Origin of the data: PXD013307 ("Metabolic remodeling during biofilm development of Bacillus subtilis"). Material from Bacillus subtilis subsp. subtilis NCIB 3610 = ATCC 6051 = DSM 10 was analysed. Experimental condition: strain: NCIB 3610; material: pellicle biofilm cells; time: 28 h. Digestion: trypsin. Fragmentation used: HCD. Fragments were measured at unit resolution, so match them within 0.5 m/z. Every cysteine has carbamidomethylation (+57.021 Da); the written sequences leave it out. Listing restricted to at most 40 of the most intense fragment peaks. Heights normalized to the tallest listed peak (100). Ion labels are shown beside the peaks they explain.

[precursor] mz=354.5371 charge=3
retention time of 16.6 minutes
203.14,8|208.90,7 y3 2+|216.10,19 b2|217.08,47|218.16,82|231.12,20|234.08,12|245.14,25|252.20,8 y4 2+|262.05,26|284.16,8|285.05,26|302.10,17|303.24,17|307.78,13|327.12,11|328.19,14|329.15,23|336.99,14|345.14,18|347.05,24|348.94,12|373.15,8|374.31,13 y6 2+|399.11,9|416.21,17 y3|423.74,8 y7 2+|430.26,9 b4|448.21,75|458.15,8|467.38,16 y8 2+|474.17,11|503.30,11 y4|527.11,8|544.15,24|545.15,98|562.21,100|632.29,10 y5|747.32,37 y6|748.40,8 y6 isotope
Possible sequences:
#1 KSVDESLKR: 99%
Mods: none
Elemental formula: C44H80N14O16
Theoretical neutral mass: 1060.5877 Da
Precursor mass error: +1.7 ppm
Backbone bonds with an ion: 6 of 8
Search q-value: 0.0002
Organism: Bacillus subtilis
Order not fixed by the main ion series: L7-R9